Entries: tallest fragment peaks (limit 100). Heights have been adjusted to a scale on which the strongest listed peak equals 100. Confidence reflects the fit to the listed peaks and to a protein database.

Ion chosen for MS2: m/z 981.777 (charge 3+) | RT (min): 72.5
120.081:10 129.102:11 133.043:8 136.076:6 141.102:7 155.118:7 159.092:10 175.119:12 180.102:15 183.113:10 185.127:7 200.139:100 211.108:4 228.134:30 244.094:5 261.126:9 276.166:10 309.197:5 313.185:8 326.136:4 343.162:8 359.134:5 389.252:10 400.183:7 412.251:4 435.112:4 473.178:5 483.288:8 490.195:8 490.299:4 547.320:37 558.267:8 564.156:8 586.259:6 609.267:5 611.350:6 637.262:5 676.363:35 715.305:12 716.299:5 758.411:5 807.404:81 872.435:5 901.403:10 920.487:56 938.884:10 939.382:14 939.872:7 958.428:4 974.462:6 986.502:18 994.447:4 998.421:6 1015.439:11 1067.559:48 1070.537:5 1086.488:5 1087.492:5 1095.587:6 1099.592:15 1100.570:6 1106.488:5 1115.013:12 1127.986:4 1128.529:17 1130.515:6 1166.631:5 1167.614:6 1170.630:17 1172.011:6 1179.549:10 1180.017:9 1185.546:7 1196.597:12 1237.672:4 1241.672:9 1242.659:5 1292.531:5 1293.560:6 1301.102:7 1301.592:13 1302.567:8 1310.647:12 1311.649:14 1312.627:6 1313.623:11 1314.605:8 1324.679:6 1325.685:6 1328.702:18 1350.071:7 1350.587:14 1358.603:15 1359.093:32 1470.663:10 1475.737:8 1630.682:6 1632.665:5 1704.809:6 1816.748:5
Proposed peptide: NIDGWEGKDIGQC(cam)C(cam)NEFIMEGTLTR - 99%
PTMs: carbamidomethylation on C13 and carbamidomethylation on C14
Monoisotopic mass: 2942.2997 Da
Share of listed intensity explained: 65%
Backbone bonds with an ion: 22 of 24
Stretches of unproven order: N1-I2, K8-D9
Fragment assignments: F immonium at 120.081, C(cam) immonium at 133.043, W immonium at 159.092, y1 at 175.119, a2 at 200.139, b2-17 at 211.108, b2 at 228.134, internal-NE at 244.094, y2 at 276.166, b3-17 at 326.136, b3 at 343.162, internal-DGW at 359.134, y3 at 389.252, b4 at 400.183, internal-C(cam)C(cam)N at 435.112, y4 at 490.299, y5 at 547.320, a5 at 558.267, internal-C(cam)C(cam)NE at 564.156, b5 at 586.259, y6 at 676.363, b6 at 715.305, y7 at 807.404, y8 at 920.487, b16^2 at 938.884, b16^2 13C at 939.382, b9-17 at 998.421, b9 at 1015.439, y9 at 1067.559, y18^2 at 1086.488, y19-17^2 at 1106.488, y19^2 at 1115.013, b10 at 1128.529, y20^2 at 1179.549, b11 at 1185.546, y10 at 1196.597, y22^2 at 1301.102, y11 at 1310.647, y11 13C at 1311.649, b12 at 1313.623, y23-17^2 at 1350.071, y23^2 at 1358.603, y23^2 13C at 1359.093, y12 at 1470.663, y13 at 1630.682

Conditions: Material from Homo sapiens was analysed. Sample conditions: extract: whole proteome; method: triplex SILAC (light/medium/heavy), basic reversed-phase fractionation, Q Exactive; silac mix: light lenalidomide 1 uM, medium lenalidomide 10 uM, heavy DMSO; fraction: 04. The sample was digested using trypsin. Fragmentation technique: HCD.